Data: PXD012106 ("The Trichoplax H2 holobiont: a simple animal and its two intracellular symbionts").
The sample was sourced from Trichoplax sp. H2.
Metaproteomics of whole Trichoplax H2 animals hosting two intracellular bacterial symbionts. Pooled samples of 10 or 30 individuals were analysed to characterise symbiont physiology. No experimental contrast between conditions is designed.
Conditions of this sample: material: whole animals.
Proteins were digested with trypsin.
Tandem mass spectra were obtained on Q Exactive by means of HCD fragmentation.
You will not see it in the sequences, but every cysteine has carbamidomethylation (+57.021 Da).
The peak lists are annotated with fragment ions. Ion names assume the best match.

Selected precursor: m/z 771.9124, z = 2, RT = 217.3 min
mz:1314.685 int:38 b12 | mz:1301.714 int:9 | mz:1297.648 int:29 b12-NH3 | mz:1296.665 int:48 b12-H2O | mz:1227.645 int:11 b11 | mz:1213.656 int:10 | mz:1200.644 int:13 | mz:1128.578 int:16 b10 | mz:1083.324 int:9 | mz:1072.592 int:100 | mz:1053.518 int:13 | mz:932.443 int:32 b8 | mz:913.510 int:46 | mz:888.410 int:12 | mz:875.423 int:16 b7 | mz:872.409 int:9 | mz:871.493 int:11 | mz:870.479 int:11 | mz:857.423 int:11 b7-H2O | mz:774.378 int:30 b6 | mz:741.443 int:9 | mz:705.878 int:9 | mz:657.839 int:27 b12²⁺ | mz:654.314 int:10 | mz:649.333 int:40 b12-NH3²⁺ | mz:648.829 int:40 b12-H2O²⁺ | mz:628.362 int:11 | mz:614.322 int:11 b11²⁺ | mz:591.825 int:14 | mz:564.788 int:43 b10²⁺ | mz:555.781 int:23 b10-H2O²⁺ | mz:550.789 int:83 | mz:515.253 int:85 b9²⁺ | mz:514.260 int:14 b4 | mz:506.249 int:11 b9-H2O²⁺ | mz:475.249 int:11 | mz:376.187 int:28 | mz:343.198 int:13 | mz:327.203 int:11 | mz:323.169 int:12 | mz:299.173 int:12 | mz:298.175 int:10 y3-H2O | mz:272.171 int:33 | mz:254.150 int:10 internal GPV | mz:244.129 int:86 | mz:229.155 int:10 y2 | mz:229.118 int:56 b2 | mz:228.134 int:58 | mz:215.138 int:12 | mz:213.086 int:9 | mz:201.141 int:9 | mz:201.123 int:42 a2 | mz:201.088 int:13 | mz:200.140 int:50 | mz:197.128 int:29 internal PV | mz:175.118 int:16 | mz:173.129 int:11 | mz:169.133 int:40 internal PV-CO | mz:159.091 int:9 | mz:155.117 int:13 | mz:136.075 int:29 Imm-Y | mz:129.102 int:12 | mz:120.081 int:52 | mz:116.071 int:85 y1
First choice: VEREPYTGPVVSIP - high
PTMs: none
Theoretical neutral mass: 1541.8090 Da
Precursor error: +0.8 ppm
Bond coverage: 10 of 13
Source protein: dihydropyrimidinase (TRIADDRAFT_63495, B3RL36)
Neutral mass: 1541.810 Da
Residues the ladder does not order: V1-E2, R3-E4, P5-Y6